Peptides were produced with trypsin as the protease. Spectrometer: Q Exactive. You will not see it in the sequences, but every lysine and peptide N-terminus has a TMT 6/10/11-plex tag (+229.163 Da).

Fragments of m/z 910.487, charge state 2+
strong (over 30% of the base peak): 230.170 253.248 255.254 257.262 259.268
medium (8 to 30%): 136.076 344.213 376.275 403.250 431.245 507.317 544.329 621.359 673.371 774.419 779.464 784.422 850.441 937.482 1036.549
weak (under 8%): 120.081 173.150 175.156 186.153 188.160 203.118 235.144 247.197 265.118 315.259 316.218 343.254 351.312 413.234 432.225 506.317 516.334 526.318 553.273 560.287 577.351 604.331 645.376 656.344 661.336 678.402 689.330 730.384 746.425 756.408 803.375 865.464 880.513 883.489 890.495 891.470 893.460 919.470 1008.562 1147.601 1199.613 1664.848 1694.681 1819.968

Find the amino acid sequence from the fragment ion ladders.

The precursor ion (m/z 910.487, charge 2+) has a neutral mass of 1818.959 Da.

Reading from the C-terminal end, the y series starts at water plus a proton (19.018):
y1 376.275: +357.257 = K(+229.16)
y2 507.317: +131.042 = M
y3 621.359: +114.042 = N
y4 784.422: +163.063 = Y
y5 883.489: +99.067 = V
y7 1147.601: +264.112 = a gap that fits T + Y (order open)
Mass difference, last y ion to MH+: 672.37 = a stretch of undetermined residues

With a proton (1.007) as the starting point, the b ladder from the N-terminus reads:
b1 344.213: +343.206 = N with the terminal +229.16
b2 431.245: +87.032 = S
b3 544.329: +113.084 = L/I
b4 673.371: +129.042 = E
b5 774.419: +101.048 = T
b6 937.482: +163.063 = Y
b7 1036.549: +99.067 = V
b8 1199.613: +163.064 = Y
(MH+ - H2O) less the final b ion: 602.34 = a stretch of undetermined residues

The matched peptide reads NSLETYVYNMK and has a calculated mass of 1818.959 Da. The steps do not tell L from I, so the letters chosen there are not shown by the ladders.

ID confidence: almost certain, 99%
Peaks accounted for:
376.275 y1
507.317 y2
621.359 y3
784.422 y4
883.489 y5
1147.601 y7
344.213 b1
431.245 b2
544.329 b3
673.371 b4
774.419 b5
937.482 b6
1036.549 b7
1199.613 b8
604.331 y3-NH3
413.234 b2-H2O
526.318 b3-H2O
656.344 b4-NH3
756.408 b5-H2O
919.470 b6-H2O
316.218 a1
403.250 a2
516.334 a3
645.376 a4
746.425 a5
1008.562 a7
1819.968 p
136.076 imm Y
230.170 tag ion